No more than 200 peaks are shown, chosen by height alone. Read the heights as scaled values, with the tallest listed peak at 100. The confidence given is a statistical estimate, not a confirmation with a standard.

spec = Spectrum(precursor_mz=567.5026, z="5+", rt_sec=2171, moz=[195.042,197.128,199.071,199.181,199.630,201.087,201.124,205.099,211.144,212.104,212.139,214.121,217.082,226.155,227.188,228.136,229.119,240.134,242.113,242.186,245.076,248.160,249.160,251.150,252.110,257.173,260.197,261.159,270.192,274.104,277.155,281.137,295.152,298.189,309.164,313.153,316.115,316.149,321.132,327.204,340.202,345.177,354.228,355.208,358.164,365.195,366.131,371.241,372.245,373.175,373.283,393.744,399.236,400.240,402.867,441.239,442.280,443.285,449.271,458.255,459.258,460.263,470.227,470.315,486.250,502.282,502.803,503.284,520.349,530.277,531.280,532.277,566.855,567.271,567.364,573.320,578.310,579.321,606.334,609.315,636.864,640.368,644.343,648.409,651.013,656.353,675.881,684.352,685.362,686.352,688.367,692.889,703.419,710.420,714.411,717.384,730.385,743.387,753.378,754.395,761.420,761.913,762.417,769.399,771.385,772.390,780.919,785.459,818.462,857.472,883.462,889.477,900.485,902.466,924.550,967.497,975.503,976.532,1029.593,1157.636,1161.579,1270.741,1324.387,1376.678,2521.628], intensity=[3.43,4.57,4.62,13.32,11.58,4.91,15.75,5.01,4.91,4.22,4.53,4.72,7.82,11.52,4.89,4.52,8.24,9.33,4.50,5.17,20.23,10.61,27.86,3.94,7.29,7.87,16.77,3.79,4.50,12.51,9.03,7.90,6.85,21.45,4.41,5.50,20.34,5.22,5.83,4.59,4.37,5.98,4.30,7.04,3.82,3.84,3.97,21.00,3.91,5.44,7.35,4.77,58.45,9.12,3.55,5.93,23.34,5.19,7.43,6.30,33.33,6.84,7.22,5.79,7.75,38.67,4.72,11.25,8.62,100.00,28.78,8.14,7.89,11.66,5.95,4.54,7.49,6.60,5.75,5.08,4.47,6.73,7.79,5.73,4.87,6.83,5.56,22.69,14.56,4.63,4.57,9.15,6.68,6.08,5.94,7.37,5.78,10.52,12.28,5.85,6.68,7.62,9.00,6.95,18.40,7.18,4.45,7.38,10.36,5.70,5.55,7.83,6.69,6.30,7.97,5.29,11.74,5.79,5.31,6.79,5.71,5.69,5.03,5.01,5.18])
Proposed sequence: (+27.99)-IRTMPGSLDEALHNLEKDHQFLLK (confidence 90%)
Formula: C125H201N35O38S
Monoisotopic mass: 2832.4592 Da
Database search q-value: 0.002
Taxon: Nitrospira moscoviensis
Interpreted peaks: y2 +LK = 260.197, y3 +L = 373.283, y4 +F = 520.349, y5 +Q = 648.409, y9 = 1157.636, y9^2+ = 579.321, y11^2+ +NL = 692.889, y12^2+ +H = 761.420, y16^2+ = 975.503, y17^3+ +L = 688.367, y18^3+ +S = 717.384, b2 +(+27.99)-IR = 298.189, b3 +T = 399.236, b4 +M = 530.277, b6 +PG = 684.352, b7 +S = 771.385, b17^2+ = 967.497, y2-H2O = 242.186, y7-NH3 = 883.462, b5-H2O = 609.315, b7-H2O = 753.378, a2 = 270.192, a3 = 371.241, a4 = 502.282, a6 = 656.353, a7 = 743.387, int PGS = 242.113, int DEA = 316.115, int SLD = 316.149, int LDE = 358.164, int LHN = 365.195, int EKD = 373.175, int PGSLD = 470.227, int RTMP = 486.250, a3 iso1 = 372.245, b3 iso1 = 400.240, a4 iso1 = 503.284, b4 iso1 = 531.280, b6 iso1 = 685.362, b7 iso1 = 772.390

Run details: Species sampled: Nitrospira moscoviensis. Conditions of this sample: strain: M-1; genome: NZ_CP011801.1; material: cells; medium: NOB mineral salts medium with nitrite; setting: membrane bioreactor, steady state; extract: membrane protein fraction (DDM solubilised). Peptides were produced with trypsin as the protease. Instrument = Q Exactive.